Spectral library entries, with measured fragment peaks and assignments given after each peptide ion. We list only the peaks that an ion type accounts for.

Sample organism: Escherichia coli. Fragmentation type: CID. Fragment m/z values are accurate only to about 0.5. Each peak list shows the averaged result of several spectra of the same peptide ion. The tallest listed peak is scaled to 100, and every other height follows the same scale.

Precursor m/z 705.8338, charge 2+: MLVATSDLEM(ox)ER
245.10 [6] "b2"
304.20 [11] "y2"
344.10 [37] "b3"
415.10 [12] "b4"
451.10 [45] "y3"
516.20 [11] "b5"
580.20 [55] "y4"
581.30 [6] "y4 M+1"
583.70 [31] "y10++"
693.30 [35] "y5"
697.10 [17] "prec-H2O++"
813.30 [10] "b8-H2O"
831.30 [8] "b8"
877.40 [8] "y7-H2O"
895.30 [81] "y7"
896.40 [37] "y7 M+1"
932.50 [6] "a9"
942.40 [20] "b9-H2O"
960.40 [17] "b9"
961.40 [9] "b9 M+1"
996.40 [93] "y8"
997.30 [39] "y8 M+1"
1067.30 [100] "y9"
1068.30 [44] "y9 M+1"
1166.40 [53] "y10"
1167.60 [16] "y10 M+1"
Estimated probability: 99%

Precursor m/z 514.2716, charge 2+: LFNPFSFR
233.20 [23] "a2"
261.20 [22] "b2"
327.40 [3] "y5++"
375.40 [27] "y6-H2O++ or b3"
384.30 [25] "y6++"
409.20 [5] "y3"
410.30 [1] "y3 M+1"
556.30 [5] "y4"
653.40 [100] "y5"
654.40 [29] "y5 M+1"
750.40 [2] "y6-NH3"
767.40 [84] "y6"
768.40 [25] "y6 M+1"
914.40 [3] "y7"
915.50 [2] "y7 M+1"
Estimated probability: 99%